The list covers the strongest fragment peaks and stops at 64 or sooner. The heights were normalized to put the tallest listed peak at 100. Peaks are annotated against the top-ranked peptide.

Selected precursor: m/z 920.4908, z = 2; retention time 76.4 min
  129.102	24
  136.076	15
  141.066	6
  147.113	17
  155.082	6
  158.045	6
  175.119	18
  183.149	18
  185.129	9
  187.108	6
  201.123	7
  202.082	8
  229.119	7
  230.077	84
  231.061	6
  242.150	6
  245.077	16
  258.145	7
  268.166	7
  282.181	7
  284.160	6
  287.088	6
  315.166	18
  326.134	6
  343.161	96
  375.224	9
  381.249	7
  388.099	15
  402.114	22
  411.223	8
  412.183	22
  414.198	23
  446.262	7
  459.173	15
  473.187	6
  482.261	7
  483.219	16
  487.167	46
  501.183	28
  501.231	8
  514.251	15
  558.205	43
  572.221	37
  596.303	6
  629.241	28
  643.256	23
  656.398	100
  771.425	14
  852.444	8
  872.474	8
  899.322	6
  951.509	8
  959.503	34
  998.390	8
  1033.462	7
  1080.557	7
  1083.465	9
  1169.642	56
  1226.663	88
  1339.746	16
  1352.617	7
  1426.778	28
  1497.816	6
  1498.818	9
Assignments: 656.40: y6 | 343.16: b3 | 1226.66: y12 | 230.08: b2 | 1169.64: y11 | 959.50: y9 | 1426.78: y14 | 129.10: y1-H2O | 414.20: b4 | 315.17: a3 | 147.11: y1 | 483.22: b5-H2O | 1339.75: y13 | 514.25: internal PISTD | 771.43: y7 | 185.13: internal IA | 1498.82: y15 iso1 | 375.22: y3 | 202.08: a2 | 872.47: y8 | 501.23: b5 | 381.25: internal LGPI | 258.15: y2-H2O | 268.17: internal LGP | 201.12: internal SL | 282.18: internal PIA | 446.26: y4 | 229.12: internal DI | 1497.82: y15 | 596.30: b6-H2O | 326.13: b3-NH3 | 155.08: internal GP
Peptide call: NDIASLGPISTDPIAVEK (firm)
Formula: C80H134N20O29
Calculated monoisotopic mass: 1838.9626 Da
Precursor mass error: +2.4 ppm
Intensity explained: 62%
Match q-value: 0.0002
Stretches of unproven order: N1-D2, P8-I9, P13-I14, V16-E17

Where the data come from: Protein cleavage by trypsin. Instrument = Q Exactive.